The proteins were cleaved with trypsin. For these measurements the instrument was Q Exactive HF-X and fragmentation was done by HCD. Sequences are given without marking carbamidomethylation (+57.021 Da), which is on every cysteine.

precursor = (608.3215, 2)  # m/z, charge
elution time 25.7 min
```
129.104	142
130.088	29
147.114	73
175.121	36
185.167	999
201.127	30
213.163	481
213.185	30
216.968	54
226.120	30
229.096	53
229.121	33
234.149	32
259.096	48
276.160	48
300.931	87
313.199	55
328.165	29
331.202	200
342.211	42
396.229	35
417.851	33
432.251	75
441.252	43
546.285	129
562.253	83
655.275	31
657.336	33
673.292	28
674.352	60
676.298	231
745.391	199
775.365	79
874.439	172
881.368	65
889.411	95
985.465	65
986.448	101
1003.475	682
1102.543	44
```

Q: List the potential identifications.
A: LVEEAQNTPSK
Match probability: 99%
Other candidates: -

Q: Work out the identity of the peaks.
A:
147.114: y1 +K
234.149: y2 +S
331.202: y3 +P
432.251: y4 +T
546.285: y5 +N
674.352: y6 +Q
745.391: y7 +A
874.439: y8 +E
1003.475: y9 +E
1102.543: y10 +V
213.163: b2 +LV
342.211: b3 +E
129.104: y1-H2O
130.088: y1-NH3
657.336: y6-NH3
985.465: y9-H2O
986.448: y9-NH3
185.167: a2
201.127: internal VE-CO
229.121: internal VE
259.096: internal EE
Another precursor seems to contribute: VLNNVNGNDEK/2 at m/z 608.31, with y2 276.160, b4 441.252, y5 562.253, y6 676.298, y7 775.365, y8 889.411